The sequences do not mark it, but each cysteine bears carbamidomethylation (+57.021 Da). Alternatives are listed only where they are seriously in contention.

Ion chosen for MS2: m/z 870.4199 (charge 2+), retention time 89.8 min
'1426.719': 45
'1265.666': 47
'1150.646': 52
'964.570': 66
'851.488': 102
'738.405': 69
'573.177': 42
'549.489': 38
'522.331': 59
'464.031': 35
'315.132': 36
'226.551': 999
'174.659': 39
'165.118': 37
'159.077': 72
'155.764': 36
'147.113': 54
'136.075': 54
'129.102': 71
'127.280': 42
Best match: GEQCDWLLSEYLVK
Assignment confidence: 0.99
Calculated monoisotopic mass: 1738.8236 Da | Backbone bonds with an ion: 8 of 13 | Neutral mass: 1738.825 Da
Peak annotations: 147.113 [y1] | 522.331 [y4] | 738.405 [y6] | 851.488 [y7] | 964.570 [y8] | 1150.646 [y9] | 1265.666 [y10] | 315.132 [b3] | 129.102 [y1-H2O] | 159.077 [a2] | 136.075 [imm(Y)]

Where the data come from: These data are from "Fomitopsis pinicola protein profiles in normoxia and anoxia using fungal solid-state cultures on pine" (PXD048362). Sample species: Fomitopsis pinicola. Shotgun proteomics compared the brown-rot fungus Fomitopsis pinicola grown in solid-state culture on pine wood under normoxia (air) and anoxia (nitrogen). The aim was to characterise the molecular changes, including wood-degrading enzymes, induced by each atmosphere. Digestion was done with trypsin. Acquired on Orbitrap Exploris 480.